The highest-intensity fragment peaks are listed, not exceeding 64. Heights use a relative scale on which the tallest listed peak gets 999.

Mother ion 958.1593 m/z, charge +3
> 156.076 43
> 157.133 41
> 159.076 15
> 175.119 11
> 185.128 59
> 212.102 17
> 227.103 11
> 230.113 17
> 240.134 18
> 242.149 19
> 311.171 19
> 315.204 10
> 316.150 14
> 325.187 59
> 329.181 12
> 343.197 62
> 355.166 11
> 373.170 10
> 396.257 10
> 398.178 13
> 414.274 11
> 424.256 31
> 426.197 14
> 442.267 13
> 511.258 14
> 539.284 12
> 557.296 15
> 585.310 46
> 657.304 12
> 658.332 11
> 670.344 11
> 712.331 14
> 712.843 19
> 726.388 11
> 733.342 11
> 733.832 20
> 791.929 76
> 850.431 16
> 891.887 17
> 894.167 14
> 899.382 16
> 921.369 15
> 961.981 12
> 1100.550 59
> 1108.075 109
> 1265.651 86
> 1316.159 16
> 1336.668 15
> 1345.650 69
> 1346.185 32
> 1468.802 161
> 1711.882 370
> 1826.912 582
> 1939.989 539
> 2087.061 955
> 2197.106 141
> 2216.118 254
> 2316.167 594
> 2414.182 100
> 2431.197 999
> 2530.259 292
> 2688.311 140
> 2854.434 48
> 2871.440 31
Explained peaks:
175.12 y1
585.31 y5
1468.80 y12
791.93 y13++
1711.88 y14
1826.91 y15
1939.99 y16
2087.06 y17
1108.08 y18++
2316.17 y19
2431.20 y20
2530.26 y21
1316.16 y22++
2688.31 y23
185.13 b2
242.15 b3
343.20 b4
442.27 b5
557.30 b6
658.33 b7
726.39 y12-NH3++
961.98 y16-NH3++
2197.11 y18-H2O
2414.18 y20-NH3
325.19 b4-H2O
424.26 b5-H2O
539.28 b6-H2O
157.13 a2
315.20 a4
159.08 internal-GT
212.10 internal-NP
227.10 internal-PE
230.11 internal-TQ
316.15 internal-TVD
329.18 internal-AGTV
373.17 internal-GTVD
Top candidate: LAGTVDTQFIDENPELFQLRPAQNR
Assignment confidence: 99%
Monoisotopic mass: 2871.4515 Da
Error: +1.6 ppm
Intensity explained: 86%
Bond coverage: 14 of 24
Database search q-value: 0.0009
From protein: Pyruvate carboxylase, mitochondrial (PC, P11498)
Residues: 472-496
Precursor neutral mass: 2871.456 Da
Cleavage: one end was not made by the enzyme

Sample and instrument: Source species: Homo sapiens. Sample conditions: strain: HCT116; material: cells; treatment: doxorubicin and biotin; dose: doxorubicin 1 µM; biotin 50 µM; time: 24 h; medium: McCoy's 5A with dialyzed FBS; extract: streptavidin enrichment of biotinylated proteins. Proteins were subjected to digestion with trypsin. The experiment used Q Exactive as its mass spectrometer. Fragment m/z values are singly charged equivalents where a charge could be assigned, and as recorded otherwise.